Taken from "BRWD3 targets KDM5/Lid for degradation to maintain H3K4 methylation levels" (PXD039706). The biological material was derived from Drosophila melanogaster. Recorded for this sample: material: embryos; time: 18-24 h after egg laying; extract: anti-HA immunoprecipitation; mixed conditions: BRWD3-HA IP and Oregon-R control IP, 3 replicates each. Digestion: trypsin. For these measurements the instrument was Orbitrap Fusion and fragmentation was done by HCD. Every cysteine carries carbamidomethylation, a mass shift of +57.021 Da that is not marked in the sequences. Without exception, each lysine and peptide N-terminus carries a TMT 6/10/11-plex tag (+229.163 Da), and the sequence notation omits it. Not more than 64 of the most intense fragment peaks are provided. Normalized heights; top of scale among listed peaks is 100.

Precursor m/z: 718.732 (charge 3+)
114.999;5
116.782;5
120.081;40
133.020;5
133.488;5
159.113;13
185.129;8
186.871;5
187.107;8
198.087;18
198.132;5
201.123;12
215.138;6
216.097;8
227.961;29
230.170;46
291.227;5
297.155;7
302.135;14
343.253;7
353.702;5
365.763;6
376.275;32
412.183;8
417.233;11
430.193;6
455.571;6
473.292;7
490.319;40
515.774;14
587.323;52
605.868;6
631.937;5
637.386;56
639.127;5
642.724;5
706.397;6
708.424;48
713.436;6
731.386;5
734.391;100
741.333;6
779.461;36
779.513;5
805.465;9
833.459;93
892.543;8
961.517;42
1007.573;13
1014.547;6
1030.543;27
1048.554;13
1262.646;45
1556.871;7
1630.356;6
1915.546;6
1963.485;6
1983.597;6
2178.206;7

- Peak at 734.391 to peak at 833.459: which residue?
  Spacing 99.068 -> valine (V), residue mass 99.068.

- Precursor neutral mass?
  Evaluating 3 × (m/z − 1.00728) gives 2153.174 Da.

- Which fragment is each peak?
  120.081: Imm-F, 159.113: int(SV-CO), 185.129: int(IA), 187.107: int(SV), 198.087: int(QS-H2O), 216.097: int(QS), 230.170: intact tag, 302.135: int(SVD), 343.253: b1+, 376.275: y1+, 430.193: int(QSVD), 473.292: y2-NH3+, 490.319: y2+, 587.323: b3+, 637.386: y3+, 706.397: a4+, 708.424: y4+, 734.391: b4+, 779.461: y5+, 805.465: a5+, 833.459: b5+, 892.543: y6+, 961.517: b6+, 1007.573: y7+, 1030.543: b7-H2O+, 1048.554: b7+, 1262.646: b9+

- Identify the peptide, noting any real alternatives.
  - LEDFVQSVDIAAFNK	0.99